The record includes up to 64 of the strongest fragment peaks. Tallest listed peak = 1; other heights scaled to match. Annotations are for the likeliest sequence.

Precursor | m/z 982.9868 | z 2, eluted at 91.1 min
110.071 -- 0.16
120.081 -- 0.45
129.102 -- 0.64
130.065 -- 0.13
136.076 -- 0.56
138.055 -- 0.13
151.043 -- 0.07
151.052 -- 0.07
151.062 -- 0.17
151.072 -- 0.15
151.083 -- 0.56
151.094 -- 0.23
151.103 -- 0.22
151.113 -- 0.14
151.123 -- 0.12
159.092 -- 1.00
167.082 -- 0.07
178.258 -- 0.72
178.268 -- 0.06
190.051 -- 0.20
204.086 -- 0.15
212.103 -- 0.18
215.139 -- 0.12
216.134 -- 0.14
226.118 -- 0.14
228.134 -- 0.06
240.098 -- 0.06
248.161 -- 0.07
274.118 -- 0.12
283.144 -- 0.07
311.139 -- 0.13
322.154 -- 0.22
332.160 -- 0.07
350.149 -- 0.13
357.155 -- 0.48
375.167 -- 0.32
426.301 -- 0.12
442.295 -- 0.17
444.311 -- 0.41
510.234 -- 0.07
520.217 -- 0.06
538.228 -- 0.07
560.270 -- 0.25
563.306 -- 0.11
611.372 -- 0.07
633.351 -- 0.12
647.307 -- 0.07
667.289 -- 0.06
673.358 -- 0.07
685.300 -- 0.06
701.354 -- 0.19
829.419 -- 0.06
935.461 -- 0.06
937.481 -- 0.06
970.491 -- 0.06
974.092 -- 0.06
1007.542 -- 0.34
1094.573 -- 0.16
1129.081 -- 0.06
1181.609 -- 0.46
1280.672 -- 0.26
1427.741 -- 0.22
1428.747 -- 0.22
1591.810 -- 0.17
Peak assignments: {"imm F": 120.081, "imm Y": 136.076, "imm W": 159.092, "y2": 248.161, "SPF internal": 332.160, "b3-18": 357.155, "b3": 375.167, "a4": 510.234, "b4-18": 520.217, "b4": 538.228, "PFSLD internal": 560.270, "y5": 563.306, "b5-18": 667.289, "PFSLDL internal": 673.358, "b5": 685.300, "y9": 1007.542, "y10": 1094.573, "y11": 1181.609, "y12": 1280.672, "y13": 1427.741, "y13 M+1": 1428.747}
Hits:
#1 TSWYFVSSPFSLDLSKT [firm]
Modifications: none | Formula: C93H133N19O28 | Precursor error: +1.2 ppm | Explained intensity: 43% | Bond coverage: 8 of 16 | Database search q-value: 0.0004

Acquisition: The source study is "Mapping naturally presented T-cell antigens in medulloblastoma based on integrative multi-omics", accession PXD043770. Organism(s): Homo sapiens. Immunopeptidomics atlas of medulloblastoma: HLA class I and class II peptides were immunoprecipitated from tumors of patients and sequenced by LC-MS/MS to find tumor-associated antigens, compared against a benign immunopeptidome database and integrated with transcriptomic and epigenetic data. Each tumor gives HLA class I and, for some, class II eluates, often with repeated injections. Experimental condition: material: brain tumor tissue; clinical group: medulloblastoma; extract: HLA class II immunoprecipitation (Tü39 and L243). No digest: the peptides were measured without adding a protease. The peptide ions were fragmented by HCD; the mass spectrometer was Orbitrap Fusion Lumos.